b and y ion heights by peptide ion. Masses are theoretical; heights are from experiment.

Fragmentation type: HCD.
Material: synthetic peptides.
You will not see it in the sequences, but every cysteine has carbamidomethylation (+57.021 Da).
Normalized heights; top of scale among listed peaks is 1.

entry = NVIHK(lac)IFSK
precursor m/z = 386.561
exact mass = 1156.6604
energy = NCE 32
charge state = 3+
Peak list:
- 147.113 (0.759) (y1),
- 214.119 (0.191) (b2),
- 234.145 (0.283) (y2),
- 347.710 (0.022) (y5++),
- 381.213 (0.351) (y3),
- 389.235 (0.032) (b6++),
- 416.240 (1.000) (y6++),
- 472.782 (0.729) (y7++),
- 494.297 (0.073) (y4),
- 522.316 (0.115) (y8++),
- 694.413 (0.091) (y5),
- 831.472 (0.113) (y6)

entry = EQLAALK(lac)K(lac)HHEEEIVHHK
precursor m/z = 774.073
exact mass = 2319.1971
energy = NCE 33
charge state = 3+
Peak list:
- 147.113 (0.151) (y1),
- 258.108 (0.907) (b2),
- 284.172 (0.750) (y2),
- 371.193 (0.223) (b3),
- 421.231 (0.425) (y3),
- 442.230 (0.062) (b4),
- 513.267 (0.052) (b5),
- 520.299 (0.164) (y4),
- 579.289 (0.076) (y9++),
- 633.383 (0.074) (y5),
- 647.818 (0.157) (y10++),
- 747.876 (0.278) (y11++),
- 844.418 (0.041) (b13++),
- 847.934 (0.559) (y12++),
- 891.468 (0.120) (y7),
- 900.960 (0.024) (b14++),
- 904.476 (0.575) (y13++),
- 939.995 (0.804) (y14++),
- 975.513 (1.000) (y15++),
- 1019.024 (0.031) (b16++),
- 1020.511 (0.184) (y8),
- 1032.055 (0.670) (y16++),
- 1087.553 (0.055) (b17++),
- 1157.570 (0.388) (y9),
- 1294.629 (0.263) (y10),
- 1494.745 (0.095) (y11)

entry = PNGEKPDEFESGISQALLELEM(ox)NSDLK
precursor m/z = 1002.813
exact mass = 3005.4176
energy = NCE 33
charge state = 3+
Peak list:
- 147.113 (0.289) (y1),
- 212.103 (0.305) (b2),
- 260.197 (0.371) (y2),
- 269.124 (0.199) (b3),
- 375.224 (0.139) (y3),
- 398.167 (0.618) (b4),
- 462.256 (0.213) (y4),
- 526.262 (0.454) (b5),
- 572.251 (0.151) (b10++),
- 576.299 (0.309) (y5),
- 644.278 (0.468) (b12++),
- 700.820 (0.160) (b13++),
- 723.334 (0.498) (y6),
- 738.342 (0.165) (b7),
- 744.336 (0.160) (b14++),
- 808.365 (0.246) (b15++),
- 843.884 (0.584) (b16++),
- 852.377 (0.647) (y7),
- 867.384 (0.256) (b8),
- 900.426 (0.069) (b17++),
- 965.461 (0.806) (y8),
- 1014.453 (0.262) (b9),
- 1094.503 (0.910) (y9),
- 1143.495 (0.248) (b10),
- 1207.588 (1.000) (y10),
- 1230.527 (0.165) (b11),
- 1287.549 (0.715) (b12),
- 1320.672 (0.526) (y11),
- 1391.709 (0.222) (y12),
- 1400.633 (0.433) (b13),
- 1487.665 (0.138) (b14),
- 1519.767 (0.089) (y13),
- 1606.799 (0.134) (y14),
- 1686.761 (0.090) (b16)

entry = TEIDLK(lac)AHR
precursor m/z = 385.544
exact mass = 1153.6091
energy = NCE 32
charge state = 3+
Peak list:
- 156.593 (0.025) (y2++),
- 175.119 (1.000) (y1),
- 192.111 (0.038) (y3++),
- 231.098 (0.324) (b2),
- 292.169 (0.099) (y4++),
- 312.178 (0.250) (y2),
- 344.182 (0.026) (b3),
- 348.711 (0.248) (y5++),
- 383.215 (0.374) (y3),
- 406.225 (0.361) (y6++),
- 422.227 (0.005) (b7++),
- 459.209 (0.022) (b4),
- 462.767 (0.497) (y7++),
- 527.288 (0.082) (y8++),
- 572.293 (0.017) (b5),
- 583.331 (0.356) (y4),
- 696.415 (0.267) (y5),
- 811.442 (0.400) (y6),
- 843.446 (0.003) (b7),
- 924.526 (0.002) (y7)